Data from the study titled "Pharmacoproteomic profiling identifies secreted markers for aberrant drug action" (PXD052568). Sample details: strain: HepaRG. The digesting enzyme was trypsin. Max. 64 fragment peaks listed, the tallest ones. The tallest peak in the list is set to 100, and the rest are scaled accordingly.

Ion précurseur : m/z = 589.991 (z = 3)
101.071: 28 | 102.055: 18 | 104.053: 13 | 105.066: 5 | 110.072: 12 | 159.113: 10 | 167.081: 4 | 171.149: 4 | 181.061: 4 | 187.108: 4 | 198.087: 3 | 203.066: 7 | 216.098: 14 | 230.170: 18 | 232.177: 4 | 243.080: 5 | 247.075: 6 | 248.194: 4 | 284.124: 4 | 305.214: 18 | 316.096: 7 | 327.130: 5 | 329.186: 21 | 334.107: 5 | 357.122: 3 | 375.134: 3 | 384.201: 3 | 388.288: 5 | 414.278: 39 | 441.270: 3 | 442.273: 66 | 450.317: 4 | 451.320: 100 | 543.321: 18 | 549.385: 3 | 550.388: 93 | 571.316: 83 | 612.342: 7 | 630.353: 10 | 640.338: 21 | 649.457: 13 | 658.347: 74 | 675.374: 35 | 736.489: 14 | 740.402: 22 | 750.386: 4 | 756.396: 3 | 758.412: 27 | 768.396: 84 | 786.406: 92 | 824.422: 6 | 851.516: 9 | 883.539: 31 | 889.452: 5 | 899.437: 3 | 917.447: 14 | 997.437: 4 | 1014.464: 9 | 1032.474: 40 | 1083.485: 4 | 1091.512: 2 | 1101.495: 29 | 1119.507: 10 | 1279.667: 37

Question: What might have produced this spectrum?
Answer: [TMTpro]-HESQMDSVVK[TMTpro] [0.99]

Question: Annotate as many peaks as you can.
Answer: 101.071: imm Q | 102.055: imm E | 104.053: imm M | 110.072: imm H | 159.113: internal SV-CO | 187.108: internal SV | 198.087: internal SQ-H2O | 203.066: internal DS | 216.098: internal SQ | 247.075: internal MD | 305.214: cleaved tag | 316.096: internal MDS-H2O | 334.107: internal MDS | 375.134: internal QMD | 414.278: a1 | 442.273: b1 | 451.320: y1 | 543.321: a2 | 550.388: y2 | 571.316: b2 | 630.353: a3 | 640.338: b3-H2O | 649.457: y3 | 658.347: b3 | 736.489: y4 | 758.412: a4 | 768.396: b4-H2O | 786.406: b4 | 851.516: y5 | 889.452: a5 | 899.437: b5-H2O | 917.447: b5 | 1014.464: b6-H2O | 1032.474: b6 | 1091.512: a7 | 1101.495: b7-H2O | 1119.507: b7

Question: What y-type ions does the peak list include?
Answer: y1, y2, y3, y4 and y5.

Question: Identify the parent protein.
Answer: Receptor expression-enhancing protein 5 (REEP5, Q00765), residues 148 to 157.

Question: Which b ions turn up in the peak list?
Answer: b1, b2, b3, b4, b5, b6 and b7.